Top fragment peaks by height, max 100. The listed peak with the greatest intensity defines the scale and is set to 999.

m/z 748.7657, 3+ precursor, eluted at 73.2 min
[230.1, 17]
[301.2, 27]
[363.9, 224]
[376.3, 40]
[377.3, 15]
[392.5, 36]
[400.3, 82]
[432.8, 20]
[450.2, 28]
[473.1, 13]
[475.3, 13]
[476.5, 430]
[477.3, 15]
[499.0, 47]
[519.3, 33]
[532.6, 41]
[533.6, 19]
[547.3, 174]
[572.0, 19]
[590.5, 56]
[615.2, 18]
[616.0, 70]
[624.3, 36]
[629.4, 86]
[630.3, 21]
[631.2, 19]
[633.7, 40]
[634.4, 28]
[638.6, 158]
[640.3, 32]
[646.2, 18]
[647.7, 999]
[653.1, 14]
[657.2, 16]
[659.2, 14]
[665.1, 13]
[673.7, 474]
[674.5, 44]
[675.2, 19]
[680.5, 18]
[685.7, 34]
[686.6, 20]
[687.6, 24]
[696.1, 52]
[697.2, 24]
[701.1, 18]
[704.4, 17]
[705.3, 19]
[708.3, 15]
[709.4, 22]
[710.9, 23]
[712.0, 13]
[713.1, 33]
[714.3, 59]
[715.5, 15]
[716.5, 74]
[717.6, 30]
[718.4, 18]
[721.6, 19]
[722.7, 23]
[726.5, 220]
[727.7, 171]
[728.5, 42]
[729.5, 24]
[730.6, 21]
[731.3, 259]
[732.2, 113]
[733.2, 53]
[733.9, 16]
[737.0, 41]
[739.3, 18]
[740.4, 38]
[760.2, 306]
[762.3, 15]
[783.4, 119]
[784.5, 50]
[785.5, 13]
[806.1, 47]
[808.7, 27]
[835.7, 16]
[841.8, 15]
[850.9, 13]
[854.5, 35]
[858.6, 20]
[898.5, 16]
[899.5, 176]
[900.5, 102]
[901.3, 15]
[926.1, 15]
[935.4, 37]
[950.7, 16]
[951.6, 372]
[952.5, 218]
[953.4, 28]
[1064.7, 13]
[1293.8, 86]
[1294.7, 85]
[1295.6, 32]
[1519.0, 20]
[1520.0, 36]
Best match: M[Oxidation]EK[TMT6plex]PPAPPSLPAGPPGVK[TMT6plex] - 0.99
Modifications: oxidation on M1, a TMT 6/10/11-plex tag on K3 and a TMT 6/10/11-plex tag on K18
Elemental formula: C97[13C]8H172N22[15N]2O27S
Protein: Splicing factor 3A subunit 2 (SF3A2, Q15428)
Species: Homo sapiens
Neutral mass: 2243.275 Da
Interpreted peaks: y5^2 363.9, y1 376.3, y1 isotope 377.3, b6^2 450.2, y8^2 476.5, b7^2 499.0, b8^2 547.3, y11-H2O^2 616.0, y4 629.4, y4 isotope 630.3, b3 634.4, b10-H2O^2 or b10-NH3^2 638.6, b10^2 647.7, y12^2 673.7, b11^2 696.1, b4-NH3 714.3, b4-NH3 isotope 715.5, y5 726.5, b4 or b12^2 731.3, b13^2 760.2, y6 783.4, y6 isotope 784.5, y15^2 806.1, y7 854.5, b6 899.5, b6 isotope 900.5, y8 951.6, y8 isotope 952.5, y9 1064.7, b10 1293.8, b10 isotope 1294.7

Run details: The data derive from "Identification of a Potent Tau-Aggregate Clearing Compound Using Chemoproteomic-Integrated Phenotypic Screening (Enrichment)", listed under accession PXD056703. Derived from Homo sapiens. The sample: strain: SH-SY5Y; material: cell lysate; extract: streptavidin enrichment of probe-labelled proteins. enzyme=trypsin. The instrument was Orbitrap Fusion Lumos, and the fragmentation method was CID. Fragments were measured at unit resolution, so match them within 0.5 m/z.